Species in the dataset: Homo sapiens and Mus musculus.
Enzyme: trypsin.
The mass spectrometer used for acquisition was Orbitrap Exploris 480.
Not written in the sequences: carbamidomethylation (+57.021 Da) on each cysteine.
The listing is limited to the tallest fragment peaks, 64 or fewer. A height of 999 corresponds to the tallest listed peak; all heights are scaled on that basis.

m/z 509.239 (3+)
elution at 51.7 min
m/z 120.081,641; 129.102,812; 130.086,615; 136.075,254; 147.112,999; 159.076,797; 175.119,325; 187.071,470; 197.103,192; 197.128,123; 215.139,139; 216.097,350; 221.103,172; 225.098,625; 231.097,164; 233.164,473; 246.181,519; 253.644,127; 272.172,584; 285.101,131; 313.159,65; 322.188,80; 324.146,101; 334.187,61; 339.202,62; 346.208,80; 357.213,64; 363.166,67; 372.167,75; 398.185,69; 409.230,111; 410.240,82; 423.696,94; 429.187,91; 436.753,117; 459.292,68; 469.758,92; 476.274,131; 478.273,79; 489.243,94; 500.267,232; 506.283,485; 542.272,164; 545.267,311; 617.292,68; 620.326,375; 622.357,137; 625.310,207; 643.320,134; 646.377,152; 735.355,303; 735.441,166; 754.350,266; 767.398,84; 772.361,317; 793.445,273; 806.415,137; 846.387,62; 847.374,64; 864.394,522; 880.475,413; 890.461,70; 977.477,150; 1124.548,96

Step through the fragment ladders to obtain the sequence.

The precursor appears at m/z 509.239 with charge 3+; its neutral mass is 1524.695 Da.

The y-ion series, read from the C-terminus, with a start of 19.018 (water plus a proton):
y1 175.119: +156.101 = R
y2 272.172: +97.053 = P
y3 409.230: +137.058 = H
y4 506.283: +97.053 = P
y5 620.326: +114.043 = N
y6 735.355: +115.029 = D
y7 864.394: +129.039 = E
y8 977.477: +113.083 = L/I
y9 1124.548: +147.071 = F
Taking the last y ion from MH+ leaves 401.15 = an unresolved gap

These singly charged ions give only part of the sequence: <401.15>FLEDNPHPR. I and L are not distinguished.

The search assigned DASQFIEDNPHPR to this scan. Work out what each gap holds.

The gap of 401.15 is DASQ, calculated 401.155.
The peptide's calculated mass is 1524.696 Da.

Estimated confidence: high, 99%
Peaks accounted for:
* 120.081 = immonium F
* 159.076 = a(2)
* 175.119 = y(1)
* 187.071 = b(2)
* 253.644 = y(4)^2+
* 272.172 = y(2)
* 363.166 = internal SQF
* 409.230 = y(3)
* 423.696 = y(7)-H2O^2+
* 489.243 = y(8)^2+
* 506.283 = y(4)
* 620.326 = y(5)
* 735.355 = y(6)
* 846.387 = y(7)-H2O
* 847.374 = y(7)-NH3
* 864.394 = y(7)
* 977.477 = y(8)
* 1124.548 = y(9)
Another precursor seems to contribute: HSFGLTEVK [z=2] - y(1) 147.112, b(2) 225.098, y(2) 246.181, b(3) 372.167, b(4) 429.187, y(4) 476.274, b(5) 542.272, b(6) 643.320, y(6) 646.377, b(7) 772.361, y(7) 793.445, y(8) 880.475